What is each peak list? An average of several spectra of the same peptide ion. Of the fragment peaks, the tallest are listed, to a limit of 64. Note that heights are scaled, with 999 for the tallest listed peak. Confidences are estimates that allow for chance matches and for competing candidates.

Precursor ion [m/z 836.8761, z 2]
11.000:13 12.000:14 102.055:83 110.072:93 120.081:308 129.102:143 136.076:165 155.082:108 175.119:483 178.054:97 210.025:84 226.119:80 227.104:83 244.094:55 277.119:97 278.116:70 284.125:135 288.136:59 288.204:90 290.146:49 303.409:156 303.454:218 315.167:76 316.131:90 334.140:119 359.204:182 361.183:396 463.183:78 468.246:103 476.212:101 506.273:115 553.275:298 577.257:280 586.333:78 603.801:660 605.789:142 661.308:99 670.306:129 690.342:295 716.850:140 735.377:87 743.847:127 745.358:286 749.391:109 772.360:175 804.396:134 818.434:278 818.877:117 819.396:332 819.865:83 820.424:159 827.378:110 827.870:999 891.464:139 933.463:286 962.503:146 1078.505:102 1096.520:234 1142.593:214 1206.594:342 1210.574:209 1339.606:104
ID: EGFENYDKLTDADR
Posterior probability: 99%
Mods: none; Molecular formula: C71H105N19O28; Matched intensity: 48%; Cleavages seen: 12 of 13
Labelled peaks:
y1	175.119
y2	290.146
y3	361.183
y4	476.212
y5	577.257
y6	690.342
y7	818.434
y8	933.463
y10	1210.574
y10++	605.789
y11	1339.606
y11++	670.306
y12++	743.847
y13++	772.360
b3	334.140
b4	463.183
y11-H2O++	661.308
b3-H2O	316.131
a1	102.055
precursor-H2O++	827.870
internal EN	244.094
internal FE	277.119
internal NY	278.116
immonium F	120.081
immonium Y	136.076

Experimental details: The biological source of the sample is Escherichia coli. Fragmentation used: HCD.